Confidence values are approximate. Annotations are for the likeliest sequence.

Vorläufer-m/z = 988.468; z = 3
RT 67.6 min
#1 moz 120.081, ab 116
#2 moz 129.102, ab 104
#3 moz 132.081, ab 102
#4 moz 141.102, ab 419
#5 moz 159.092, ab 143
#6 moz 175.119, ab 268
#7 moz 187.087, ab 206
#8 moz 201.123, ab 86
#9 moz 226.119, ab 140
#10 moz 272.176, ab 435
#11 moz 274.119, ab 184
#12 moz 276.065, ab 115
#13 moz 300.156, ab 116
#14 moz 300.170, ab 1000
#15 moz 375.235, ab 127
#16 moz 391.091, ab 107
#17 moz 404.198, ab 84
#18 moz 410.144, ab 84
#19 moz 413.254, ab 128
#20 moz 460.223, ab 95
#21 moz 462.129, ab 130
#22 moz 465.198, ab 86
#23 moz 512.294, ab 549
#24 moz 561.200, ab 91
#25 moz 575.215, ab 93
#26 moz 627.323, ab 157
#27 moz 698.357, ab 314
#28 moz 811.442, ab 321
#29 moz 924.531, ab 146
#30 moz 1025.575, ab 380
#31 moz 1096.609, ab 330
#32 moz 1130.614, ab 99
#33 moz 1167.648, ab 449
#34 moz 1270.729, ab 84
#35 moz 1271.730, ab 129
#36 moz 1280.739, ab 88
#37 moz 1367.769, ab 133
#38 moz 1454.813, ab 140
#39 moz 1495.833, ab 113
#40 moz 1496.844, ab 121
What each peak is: 159.092 imm W; 175.119 y1; 201.123 internal-SL; 272.176 a2; 276.065 internal-DC[+57.0215]; 300.156 internal-LAD; 300.170 b2; 375.235 y3; 391.091 internal-DC[+57.0215]D; 413.254 b3; 462.129 internal-ADC[+57.0215]D; 512.294 y4; 627.323 y5; 698.357 y6; 811.442 y7; 924.531 y8; 1025.575 y9; 1096.609 y10; 1167.648 y11; 1280.739 y12; 1367.769 y13; 1454.813 y14
Candidate sequences:
1. LWLADC[+57.0215]DVSDSSC[+57.0215]SSLAATLLAN[+0.9840]HSLR, 99%
Calculated mass: 2962.3801 Da
Source protein: Ribonuclease inhibitor (RNH1, P13489)
Residues whose order the peaks leave open: L1-W2, A4-C13, S25-L26

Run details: The analysed material came from Homo sapiens. How were the ions fragmented? By HCD.